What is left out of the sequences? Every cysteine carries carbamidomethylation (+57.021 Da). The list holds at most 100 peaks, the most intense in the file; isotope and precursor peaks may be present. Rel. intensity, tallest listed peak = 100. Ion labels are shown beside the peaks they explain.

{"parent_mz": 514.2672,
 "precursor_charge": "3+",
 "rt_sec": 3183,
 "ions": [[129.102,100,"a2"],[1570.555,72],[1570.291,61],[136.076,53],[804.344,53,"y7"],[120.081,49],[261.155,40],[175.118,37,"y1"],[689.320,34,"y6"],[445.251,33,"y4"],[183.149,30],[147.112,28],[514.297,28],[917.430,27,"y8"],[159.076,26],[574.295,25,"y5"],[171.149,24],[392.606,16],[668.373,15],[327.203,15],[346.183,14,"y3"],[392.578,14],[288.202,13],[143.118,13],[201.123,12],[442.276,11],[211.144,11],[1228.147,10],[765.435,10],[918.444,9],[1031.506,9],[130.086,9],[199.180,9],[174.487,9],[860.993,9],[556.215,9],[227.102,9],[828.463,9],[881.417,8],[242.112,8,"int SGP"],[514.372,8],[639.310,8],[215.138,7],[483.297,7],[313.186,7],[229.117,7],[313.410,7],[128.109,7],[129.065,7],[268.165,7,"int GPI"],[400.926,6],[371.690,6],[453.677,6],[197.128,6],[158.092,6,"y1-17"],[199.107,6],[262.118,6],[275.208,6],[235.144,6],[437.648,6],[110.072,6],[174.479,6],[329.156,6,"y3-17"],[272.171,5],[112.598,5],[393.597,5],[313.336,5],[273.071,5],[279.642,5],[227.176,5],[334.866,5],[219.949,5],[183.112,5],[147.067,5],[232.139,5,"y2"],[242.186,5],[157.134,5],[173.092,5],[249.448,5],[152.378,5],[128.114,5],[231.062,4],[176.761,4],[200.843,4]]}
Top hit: GVSGPIILDDEVNGR [near certain, 99%]
Mods: none
Elemental formula: C65H109N19O24
Calculated mass: 1539.7893 Da
Matched intensity: 29%
Cleavages seen: 8 of 14
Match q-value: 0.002
Order not fixed by the main ion series: G1-I7

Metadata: Derived from Schistosoma mansoni. Experimental condition: material: esophageal fragment of adult worm; time: adult, 45 days after mouse infection. Digestion protease: trypsin. Instrument = Q Exactive HF.